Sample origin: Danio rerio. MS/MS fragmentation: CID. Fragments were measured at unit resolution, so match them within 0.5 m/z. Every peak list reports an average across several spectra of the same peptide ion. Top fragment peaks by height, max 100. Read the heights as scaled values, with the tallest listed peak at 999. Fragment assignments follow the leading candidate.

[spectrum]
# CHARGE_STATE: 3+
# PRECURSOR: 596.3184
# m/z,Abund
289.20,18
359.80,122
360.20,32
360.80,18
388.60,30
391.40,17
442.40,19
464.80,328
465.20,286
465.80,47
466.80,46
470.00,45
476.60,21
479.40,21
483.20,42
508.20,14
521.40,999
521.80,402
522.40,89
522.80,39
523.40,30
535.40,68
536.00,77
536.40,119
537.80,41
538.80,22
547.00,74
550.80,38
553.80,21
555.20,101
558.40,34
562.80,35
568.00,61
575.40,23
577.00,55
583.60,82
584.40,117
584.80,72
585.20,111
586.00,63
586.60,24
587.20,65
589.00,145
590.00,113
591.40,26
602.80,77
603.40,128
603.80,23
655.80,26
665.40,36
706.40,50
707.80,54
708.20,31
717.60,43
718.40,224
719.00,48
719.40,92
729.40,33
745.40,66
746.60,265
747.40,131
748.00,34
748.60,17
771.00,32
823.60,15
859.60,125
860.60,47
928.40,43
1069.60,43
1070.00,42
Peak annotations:
- y6, 718.40
- y6 2+, 359.80
- y8 2+ +PL, 464.80
- y9 2+ +I, 521.40
- b5, 583.60
- b6 +Y, 746.60
- b7 +I, 859.60
- b9 +PL, 1069.60
- b6 13C, 747.40
- b7 13C, 860.60
Suggested sequence: LDQLIYIPLPDM[Oxidation]PSR (confidence 90%)
Elemental formula: C81H131N19O24S; Monoisotopic mass: 1785.9335 Da; Share of listed intensity explained: 40%; Bonds covered: 4 of 14; Order taken from the database: L1-I5, P8-L9, P10-R15